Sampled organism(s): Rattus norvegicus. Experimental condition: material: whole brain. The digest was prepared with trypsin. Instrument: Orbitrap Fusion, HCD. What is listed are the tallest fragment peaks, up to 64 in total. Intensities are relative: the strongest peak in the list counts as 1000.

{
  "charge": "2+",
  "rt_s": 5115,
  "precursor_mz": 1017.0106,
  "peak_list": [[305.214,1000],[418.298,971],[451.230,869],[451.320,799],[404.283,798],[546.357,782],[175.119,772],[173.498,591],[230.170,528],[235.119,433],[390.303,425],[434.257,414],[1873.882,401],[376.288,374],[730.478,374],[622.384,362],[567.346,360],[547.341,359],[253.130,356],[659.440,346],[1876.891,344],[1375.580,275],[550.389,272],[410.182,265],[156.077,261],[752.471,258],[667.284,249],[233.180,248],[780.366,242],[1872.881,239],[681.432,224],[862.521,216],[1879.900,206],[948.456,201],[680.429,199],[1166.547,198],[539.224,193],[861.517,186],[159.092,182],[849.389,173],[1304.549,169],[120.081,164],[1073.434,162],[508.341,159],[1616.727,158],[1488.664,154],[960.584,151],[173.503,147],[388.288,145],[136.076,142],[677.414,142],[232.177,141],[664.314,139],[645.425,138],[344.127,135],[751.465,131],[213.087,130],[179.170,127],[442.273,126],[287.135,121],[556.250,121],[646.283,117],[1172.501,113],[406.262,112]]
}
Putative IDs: {"(tmtpro)-LQLAMVC(cam)YSPDFER": "99%"}
Modifications: a TMTpro tag on the N-terminus and carbamidomethylation on C7
Elemental formula: C84[13C]7H142N20[15N]2O26S2
Monoisotopic mass: 2032.0083 Da
Precursor mass error: -0.8 ppm
Intensity explained: 35%
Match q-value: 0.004
Measured neutral mass: 2032.007 Da
Assignments: 120.081 (immonium F); 136.076 (immonium Y); 175.119 (y1); 287.135 (y2-17); 305.214 (cleaved tag); 390.303 (a1); 418.298 (b1); 451.230 (y3); 546.357 (b2); 646.283 (y5-17); 659.440 (b3); 730.478 (b4); 861.517 (b5); 960.584 (b6); 1073.434 (y8); 1172.501 (y9)